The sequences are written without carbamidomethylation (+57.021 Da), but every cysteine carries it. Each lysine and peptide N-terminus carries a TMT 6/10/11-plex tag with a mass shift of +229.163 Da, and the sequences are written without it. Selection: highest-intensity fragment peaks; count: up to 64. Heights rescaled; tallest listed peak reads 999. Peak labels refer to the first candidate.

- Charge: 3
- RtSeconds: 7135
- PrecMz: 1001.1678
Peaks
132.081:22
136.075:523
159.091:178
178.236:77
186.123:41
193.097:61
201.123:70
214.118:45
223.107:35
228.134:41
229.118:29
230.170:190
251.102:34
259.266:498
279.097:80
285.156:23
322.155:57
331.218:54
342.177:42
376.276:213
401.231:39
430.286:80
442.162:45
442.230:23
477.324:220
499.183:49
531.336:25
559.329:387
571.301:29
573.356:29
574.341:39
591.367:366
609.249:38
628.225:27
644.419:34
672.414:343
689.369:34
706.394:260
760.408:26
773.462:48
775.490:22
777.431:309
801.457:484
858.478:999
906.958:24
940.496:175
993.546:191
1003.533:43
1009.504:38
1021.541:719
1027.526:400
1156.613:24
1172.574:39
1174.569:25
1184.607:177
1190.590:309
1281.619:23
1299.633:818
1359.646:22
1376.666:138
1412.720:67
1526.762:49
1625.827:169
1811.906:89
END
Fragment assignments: y_1 +K = 376.276; y_2 +T = 477.324; y_3 +N = 591.367; y_4 +D = 706.394; y_5 +A = 777.431; y_6 +Y = 940.496; y_7 +S = 1027.526; y_8 +Y = 1190.590; y_9 +W = 1376.666; b_1 +T = 331.218; b_2 +V = 430.286; b_3 +E = 559.329; b_4 +I = 672.414; b_5 +E = 801.457; b_6 +G = 858.478; b_7 +Y = 1021.541; b_8 +Y = 1184.607; b_9 +D = 1299.633; b_10 +I = 1412.720; b_11 +N = 1526.762; b_12 +V = 1625.827; b_13 +W = 1811.906; y_3-H2O = 573.356; y_3-NH3 = 574.341; y_4-NH3 = 689.369; y_5-NH3 = 760.408; y_8-H2O = 1172.574; y_9-NH3 = 1359.646; b_7-H2O = 1003.533; b_9-H2O = 1281.619; a_3 = 531.336; a_4 = 644.419; a_5 = 773.462; a_7 = 993.546; a_8 = 1156.613; internal NV-CO = 186.123; internal VE-CO = 201.123; internal NV = 214.118; internal YS-CO = 223.107; internal IN = 228.134; internal VE = 229.118; internal YS = 251.102; internal YD = 279.097; internal YYD = 442.162; internal DINV = 442.230; internal GYYD = 499.183; Y immonium = 136.075; W immonium = 159.091; whole tag = 230.170
Top hit: TVEIEGYYDINVWYSYADNTK, 99%
PTMs: only the fixed ones | Molecular formula: C133[13C]8H203N27[15N]2O43 | Mass error: +0.6 ppm | Share of listed intensity explained: 90% | Cleavages seen: 20 of 20 | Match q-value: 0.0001 | Protein match: Spore coat protein E (cotE, P14016) | Location: 53-73 | Order not shown by the fragments: none

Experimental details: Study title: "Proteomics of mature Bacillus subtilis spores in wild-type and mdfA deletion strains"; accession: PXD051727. The sample analysed here came from Bacillus subtilis PY79. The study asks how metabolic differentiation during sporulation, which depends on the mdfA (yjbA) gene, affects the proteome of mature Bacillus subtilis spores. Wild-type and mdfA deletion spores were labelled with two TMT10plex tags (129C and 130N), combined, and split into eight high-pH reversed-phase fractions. The sample: strain: PY79; material: mature spores; extract: high pH reversed-phase peptide fraction; fraction: 5. Enzyme used for proteolysis: trypsin. Instrument | Orbitrap Fusion.